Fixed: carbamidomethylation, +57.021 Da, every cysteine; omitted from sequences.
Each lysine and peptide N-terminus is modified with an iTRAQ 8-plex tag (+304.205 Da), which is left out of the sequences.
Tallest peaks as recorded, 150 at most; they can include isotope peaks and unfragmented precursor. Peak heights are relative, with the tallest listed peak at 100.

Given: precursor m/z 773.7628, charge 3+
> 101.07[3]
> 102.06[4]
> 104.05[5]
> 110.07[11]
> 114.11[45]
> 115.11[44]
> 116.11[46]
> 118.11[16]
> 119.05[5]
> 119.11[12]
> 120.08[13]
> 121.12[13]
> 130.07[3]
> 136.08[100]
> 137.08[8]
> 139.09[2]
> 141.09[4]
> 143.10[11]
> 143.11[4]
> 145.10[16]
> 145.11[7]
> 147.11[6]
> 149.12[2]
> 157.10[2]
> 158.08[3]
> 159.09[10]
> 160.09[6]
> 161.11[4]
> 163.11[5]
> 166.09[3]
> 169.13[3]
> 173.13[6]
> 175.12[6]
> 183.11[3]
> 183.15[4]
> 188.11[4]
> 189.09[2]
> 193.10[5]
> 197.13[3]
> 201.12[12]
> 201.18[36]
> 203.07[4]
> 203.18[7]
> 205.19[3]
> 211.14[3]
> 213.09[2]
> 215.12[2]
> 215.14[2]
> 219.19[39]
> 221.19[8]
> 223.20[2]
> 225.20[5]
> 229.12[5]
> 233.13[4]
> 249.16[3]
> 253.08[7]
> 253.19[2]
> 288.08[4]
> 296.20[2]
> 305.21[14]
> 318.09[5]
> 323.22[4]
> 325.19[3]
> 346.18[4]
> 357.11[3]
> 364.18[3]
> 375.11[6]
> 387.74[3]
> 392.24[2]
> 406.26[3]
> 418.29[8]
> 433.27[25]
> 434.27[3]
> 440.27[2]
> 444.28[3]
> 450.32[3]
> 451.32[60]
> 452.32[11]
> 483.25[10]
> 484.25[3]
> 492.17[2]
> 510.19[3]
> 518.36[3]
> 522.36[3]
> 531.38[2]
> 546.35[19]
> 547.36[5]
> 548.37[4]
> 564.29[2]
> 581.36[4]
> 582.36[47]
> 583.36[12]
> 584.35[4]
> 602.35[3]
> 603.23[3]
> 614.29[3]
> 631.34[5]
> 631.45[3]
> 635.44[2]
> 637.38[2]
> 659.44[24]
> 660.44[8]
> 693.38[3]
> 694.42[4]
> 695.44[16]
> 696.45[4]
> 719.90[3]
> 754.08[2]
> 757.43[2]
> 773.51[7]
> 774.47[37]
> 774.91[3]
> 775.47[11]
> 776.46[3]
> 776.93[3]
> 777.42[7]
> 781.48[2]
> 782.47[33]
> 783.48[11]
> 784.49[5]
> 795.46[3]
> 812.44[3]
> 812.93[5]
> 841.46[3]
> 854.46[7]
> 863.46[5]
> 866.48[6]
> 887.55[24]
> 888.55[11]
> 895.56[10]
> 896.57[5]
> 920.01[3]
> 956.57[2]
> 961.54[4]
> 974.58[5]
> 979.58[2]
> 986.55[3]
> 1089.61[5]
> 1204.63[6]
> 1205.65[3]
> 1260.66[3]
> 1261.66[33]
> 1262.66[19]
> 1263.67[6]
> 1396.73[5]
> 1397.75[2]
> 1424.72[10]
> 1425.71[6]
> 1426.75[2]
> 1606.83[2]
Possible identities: {"QLIDISDDGYLSLMK": 0.99}
Mods: only the fixed ones | Precursor mass error: +0.5 ppm | Matched intensity: 60% | Backbone bonds with an ion: 13 of 14 | Specificity: one end was not made by the enzyme
Interpreted peaks: 101.07 is Q immonium | 104.05 is M immonium | 114.11 is tag reporter | 115.11 is tag reporter | 116.11 is tag reporter | 118.11 is tag reporter | 119.11 is tag reporter | 121.12 is tag reporter | 136.08 is Y immonium | 137.08 is Y immonium M+1 | 173.13 is internal IS-CO | 183.11 is internal IS-H2O | 201.12 is internal IS | 203.07 is internal SD | 229.12 is internal ID | 288.08 is internal DDG | 318.09 is internal SDD | 375.11 is internal SDDG | 433.27 is b1 | 434.27 is b1 M+1 | 451.32 is y1 | 452.32 is y1 M+1 | 518.36 is a2 | 546.35 is b2 | 547.36 is b2 M+1 | 582.36 is y2 | 583.36 is y2 M+1 | 631.45 is a3 | 659.44 is b3 | 660.44 is b3 M+1 | 695.44 is y3 | 696.45 is y3 M+1 | 782.47 is y4 | 783.48 is y4 M+1 | 784.49 is y4 M+2 | 887.55 is b5 | 888.55 is b5 M+1 | 895.56 is y5 | 896.57 is y5 M+1 | 956.57 is b6-H2O | 974.58 is b6 | 1089.61 is b7 | 1204.63 is b8 | 1261.66 is b9 | 1262.66 is b9 M+1 | 1263.67 is b9 M+2 | 1396.73 is a10 | 1424.72 is b10 | 1425.71 is b10 M+1 | 1606.83 is b12-H2O

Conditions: Origin (species): Penaeus vannamei. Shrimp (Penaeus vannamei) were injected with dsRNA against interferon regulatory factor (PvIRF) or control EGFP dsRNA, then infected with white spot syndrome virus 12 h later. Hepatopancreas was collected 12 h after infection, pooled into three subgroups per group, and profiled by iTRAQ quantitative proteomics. Sample details: material: hepatopancreas; treatment: white spot syndrome virus infection; time: 12 h post infection. Enzyme used for proteolysis: trypsin. Recorded on Q Exactive HF.